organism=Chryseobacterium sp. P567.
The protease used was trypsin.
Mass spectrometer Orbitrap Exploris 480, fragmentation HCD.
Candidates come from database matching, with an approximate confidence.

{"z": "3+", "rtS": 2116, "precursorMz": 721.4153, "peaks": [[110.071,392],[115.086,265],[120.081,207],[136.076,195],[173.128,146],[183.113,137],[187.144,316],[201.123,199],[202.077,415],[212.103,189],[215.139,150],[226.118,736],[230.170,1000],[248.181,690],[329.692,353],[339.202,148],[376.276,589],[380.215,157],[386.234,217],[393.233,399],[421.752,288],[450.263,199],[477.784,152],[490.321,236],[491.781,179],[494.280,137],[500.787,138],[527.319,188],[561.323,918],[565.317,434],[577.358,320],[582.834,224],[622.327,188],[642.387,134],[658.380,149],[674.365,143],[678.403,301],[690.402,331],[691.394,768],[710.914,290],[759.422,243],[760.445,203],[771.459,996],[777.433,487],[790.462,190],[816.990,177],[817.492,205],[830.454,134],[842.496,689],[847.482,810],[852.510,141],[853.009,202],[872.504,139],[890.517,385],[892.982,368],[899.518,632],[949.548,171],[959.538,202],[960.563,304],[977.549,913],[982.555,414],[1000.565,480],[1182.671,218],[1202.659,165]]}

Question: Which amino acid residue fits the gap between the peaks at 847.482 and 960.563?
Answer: Measured gap 113.081 versus residue mass 113.084: a match to leucine or isoleucine (L/I).

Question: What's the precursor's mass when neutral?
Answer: The m/z less the proton mass (1.00728), all multiplied by 3, is 2161.224 Da.

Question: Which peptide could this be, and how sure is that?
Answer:
  (+229.16)-YPSISLSPQIGVNSNK(+229.16) [0.99]

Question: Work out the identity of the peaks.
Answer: 376.276 y1+ | 490.321 y2+ | 691.394 y4+ | 790.462 y5+ | 847.482 y6+ | 960.563 y7+ | 393.233 b1+ | 690.402 b4+ | 777.433 b5+ | 890.517 b6+ | 977.549 b7+ | 1202.659 b9+ | 674.365 y4-NH3+ | 830.454 y6-NH3+ | 759.422 b5-H2O+ | 872.504 b6-H2O+ | 959.538 b7-H2O+ | 339.202 int PQI | 136.076 Imm-Y | 230.170 cleaved tag

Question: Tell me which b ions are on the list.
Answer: b1, b4, b5, b6, b7 and b9.

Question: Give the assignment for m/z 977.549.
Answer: m/z 977.549 corresponds to b7+, i.e. the first 7 residues (YPSISLS), charge 1+.